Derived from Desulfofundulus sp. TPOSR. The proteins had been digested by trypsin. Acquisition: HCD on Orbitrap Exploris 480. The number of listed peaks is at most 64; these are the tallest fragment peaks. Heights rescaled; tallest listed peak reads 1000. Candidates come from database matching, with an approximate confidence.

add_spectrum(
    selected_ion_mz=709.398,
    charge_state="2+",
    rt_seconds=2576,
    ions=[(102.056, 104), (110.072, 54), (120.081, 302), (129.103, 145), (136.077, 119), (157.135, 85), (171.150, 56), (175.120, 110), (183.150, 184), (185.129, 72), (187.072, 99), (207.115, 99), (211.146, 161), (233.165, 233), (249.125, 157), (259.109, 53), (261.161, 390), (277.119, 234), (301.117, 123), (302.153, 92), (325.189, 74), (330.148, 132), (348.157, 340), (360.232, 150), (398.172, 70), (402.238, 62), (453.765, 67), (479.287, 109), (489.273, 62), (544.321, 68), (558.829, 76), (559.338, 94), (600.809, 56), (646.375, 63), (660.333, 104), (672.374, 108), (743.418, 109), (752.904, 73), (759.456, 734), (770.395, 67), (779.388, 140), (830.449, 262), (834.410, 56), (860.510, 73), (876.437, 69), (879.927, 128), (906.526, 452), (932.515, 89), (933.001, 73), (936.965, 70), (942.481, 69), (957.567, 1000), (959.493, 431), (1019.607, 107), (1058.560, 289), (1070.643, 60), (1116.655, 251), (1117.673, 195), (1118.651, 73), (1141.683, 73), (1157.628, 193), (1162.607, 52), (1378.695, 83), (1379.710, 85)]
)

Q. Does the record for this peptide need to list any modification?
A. No, nothing to report.

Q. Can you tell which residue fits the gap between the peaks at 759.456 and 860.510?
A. The two peaks differ by 101.054; this matches threonine (T), residue mass 101.048.

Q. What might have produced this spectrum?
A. EFALPTLSIEGLK
Conf.: 90%

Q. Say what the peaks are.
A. 102.056: a_1, 120.081: imm(F), 129.103: y_1-H2O, 249.125: a_2, 259.109: b_2-H2O, 277.119: b_2, 330.148: b_3-H2O, 348.157: b_3, 479.287: y_9 2+, 559.338: y_5, 646.375: y_6, 759.456: y_7, 860.510: y_8, 957.567: y_9, 1070.643: y_10, 1141.683: y_11